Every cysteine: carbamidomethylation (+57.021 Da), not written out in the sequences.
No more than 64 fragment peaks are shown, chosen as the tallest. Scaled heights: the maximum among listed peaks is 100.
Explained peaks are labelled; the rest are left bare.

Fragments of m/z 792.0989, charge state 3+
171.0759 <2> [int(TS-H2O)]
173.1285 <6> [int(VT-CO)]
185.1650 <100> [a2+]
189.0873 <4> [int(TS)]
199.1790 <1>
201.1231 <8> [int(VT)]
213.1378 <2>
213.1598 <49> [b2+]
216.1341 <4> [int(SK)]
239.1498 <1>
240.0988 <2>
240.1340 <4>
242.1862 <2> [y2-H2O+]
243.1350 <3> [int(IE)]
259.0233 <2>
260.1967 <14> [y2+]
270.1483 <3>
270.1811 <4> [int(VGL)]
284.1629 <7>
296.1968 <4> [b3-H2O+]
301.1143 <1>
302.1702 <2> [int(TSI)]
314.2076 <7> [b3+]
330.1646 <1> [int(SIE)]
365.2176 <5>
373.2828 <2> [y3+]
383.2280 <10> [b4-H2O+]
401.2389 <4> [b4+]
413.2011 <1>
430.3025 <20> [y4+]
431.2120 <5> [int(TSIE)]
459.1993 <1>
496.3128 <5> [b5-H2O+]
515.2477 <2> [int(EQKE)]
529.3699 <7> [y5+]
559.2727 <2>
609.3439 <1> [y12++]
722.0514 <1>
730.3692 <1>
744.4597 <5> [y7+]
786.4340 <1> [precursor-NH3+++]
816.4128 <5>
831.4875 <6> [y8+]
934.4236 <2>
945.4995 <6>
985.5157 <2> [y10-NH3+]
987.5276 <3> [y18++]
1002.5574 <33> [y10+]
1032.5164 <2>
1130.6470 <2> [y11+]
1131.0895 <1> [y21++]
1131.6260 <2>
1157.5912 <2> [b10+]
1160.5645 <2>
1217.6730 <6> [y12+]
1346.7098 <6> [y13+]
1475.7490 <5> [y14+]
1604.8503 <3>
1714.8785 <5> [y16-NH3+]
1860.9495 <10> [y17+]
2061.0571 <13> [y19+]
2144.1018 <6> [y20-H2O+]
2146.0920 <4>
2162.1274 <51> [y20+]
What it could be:
- IVTSIEQKEESKGNSSQVGLIK [confident, 99%]
Mods: none | Elemental formula: C101H176N28O37 | Error: -0.1 ppm | Share of listed intensity explained: 88% | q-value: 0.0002 | From protein: 14-3-3 domain-containing protein (BJF96_g4740, A0A444S428) | Residues: 61-82 | Measured neutral mass: 2373.275 Da

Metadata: Sample origin: Verticillium dahliae JR2. The study examines how the transcription factor Vta3 of the tomato wilt fungus Verticillium dahliae controls virulence genes and the regulator Mtf1. For proteomics, GFP-Trap pull-downs from the wild type, a free-GFP strain and a Vta3-GFP strain tested whether Mtf1 co-purifies with Vta3. Conditions of this sample: strain: JR2; material: mycelium; medium: potato dextrose medium; time: 5 days growth; extract: GFP-Trap pull-down eluate. enzyme=trypsin. Instrument used: Q Exactive HF. Fragments with a clear isotope pattern were recalculated as singly charged ions.